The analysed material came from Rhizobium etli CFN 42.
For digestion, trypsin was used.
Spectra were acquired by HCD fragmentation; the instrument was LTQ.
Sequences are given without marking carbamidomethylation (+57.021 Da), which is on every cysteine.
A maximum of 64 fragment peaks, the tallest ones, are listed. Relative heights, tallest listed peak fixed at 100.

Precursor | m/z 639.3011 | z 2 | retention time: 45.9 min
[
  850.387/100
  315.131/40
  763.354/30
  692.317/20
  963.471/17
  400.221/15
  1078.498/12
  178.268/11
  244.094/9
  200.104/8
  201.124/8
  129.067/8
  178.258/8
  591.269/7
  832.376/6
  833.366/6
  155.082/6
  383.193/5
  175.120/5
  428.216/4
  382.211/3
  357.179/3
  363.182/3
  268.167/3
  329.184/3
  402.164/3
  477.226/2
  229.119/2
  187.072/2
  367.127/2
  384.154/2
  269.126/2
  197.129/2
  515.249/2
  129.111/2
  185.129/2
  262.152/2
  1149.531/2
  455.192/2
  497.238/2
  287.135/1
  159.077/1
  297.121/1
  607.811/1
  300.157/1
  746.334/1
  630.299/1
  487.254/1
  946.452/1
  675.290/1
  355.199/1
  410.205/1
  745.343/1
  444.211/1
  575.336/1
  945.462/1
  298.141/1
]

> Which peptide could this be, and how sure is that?
- AGADISATNNGMR - 99%

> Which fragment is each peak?
  129.067 b2
  159.077 internal SA
  175.120 y1
  187.072 internal AD
  200.104 b3
  201.124 internal IS
  229.119 internal DI
  244.094 internal GAD
  287.135 a4
  297.121 b4-H2O
  300.157 internal ADI
  315.131 b4
  357.179 internal GADI
  363.182 y3
  400.221 a5
  410.205 b5-H2O
  428.216 b5
  477.226 y4
  487.254 a6
  497.238 b6-H2O
  515.249 b6
  591.269 y5
  630.299 parent-H2O++
  675.290 y6-NH3
  692.317 y6
  745.343 y7-H2O
  746.334 y7-NH3
  763.354 y7
  832.376 y8-H2O
  833.366 y8-NH3
  850.387 y8
  945.462 y9-H2O
  946.452 y9-NH3
  963.471 y9
  1078.498 y10
  1149.531 y11

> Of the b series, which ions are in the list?
b2, b3, b4, b5 and b6.

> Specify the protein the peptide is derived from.
UDP-N-acetylglucosamine 1-carboxyvinyltransferase (murA, Q2KCP0), residues 281 to 293.

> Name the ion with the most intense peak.
m/z 850.387 is identified as y8, representing the last 8 residues (SATNNGMR), charge 1+.

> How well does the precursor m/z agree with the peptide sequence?
Error +3.6 ppm vs. calculated m/z 639.2988.